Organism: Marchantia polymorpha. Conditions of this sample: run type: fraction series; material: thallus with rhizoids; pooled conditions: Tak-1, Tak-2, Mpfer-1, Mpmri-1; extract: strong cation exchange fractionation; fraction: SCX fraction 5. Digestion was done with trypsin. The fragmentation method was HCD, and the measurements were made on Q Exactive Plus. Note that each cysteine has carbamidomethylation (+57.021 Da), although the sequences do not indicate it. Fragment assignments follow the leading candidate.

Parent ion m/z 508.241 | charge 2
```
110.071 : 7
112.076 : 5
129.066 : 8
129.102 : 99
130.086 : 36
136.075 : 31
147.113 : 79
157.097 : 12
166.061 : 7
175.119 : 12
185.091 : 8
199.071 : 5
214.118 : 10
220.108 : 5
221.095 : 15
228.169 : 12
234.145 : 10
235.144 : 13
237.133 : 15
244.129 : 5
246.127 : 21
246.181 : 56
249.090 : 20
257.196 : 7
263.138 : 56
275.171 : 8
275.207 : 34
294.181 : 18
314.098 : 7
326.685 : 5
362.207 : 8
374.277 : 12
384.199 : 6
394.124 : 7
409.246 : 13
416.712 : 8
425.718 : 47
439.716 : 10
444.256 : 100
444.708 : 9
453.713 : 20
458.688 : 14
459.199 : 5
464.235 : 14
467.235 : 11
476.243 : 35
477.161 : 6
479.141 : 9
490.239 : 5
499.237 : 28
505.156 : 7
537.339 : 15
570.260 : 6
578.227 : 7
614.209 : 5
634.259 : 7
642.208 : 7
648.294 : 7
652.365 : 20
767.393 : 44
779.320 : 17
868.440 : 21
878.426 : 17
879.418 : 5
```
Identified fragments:
y1+	147.113
y2+	275.207
y3+	374.277
y4+	537.339
y5+	652.365
y5++	326.685
y6+	767.393
y6++	384.199
y7+	868.440
b2+	249.090
b4+	479.141
b5+	642.208
y1-H2O+	129.102
y1-NH3+	130.086
y2-H2O+	257.196
y7-H2O++	425.718
b2-CH4SO+	185.091
a2+	221.095
a5+	614.209
prec-CH4SO++	476.243
prec-H2O++	499.237
internal-DDY	394.124
Imm-Y	136.075
Call: M(ox)TDDYVKK (0.99)
Modified residues: oxidation on M1; Calculated mass: 1014.4692 Da; Intensity explained: 50%; Residues the ladder does not order: none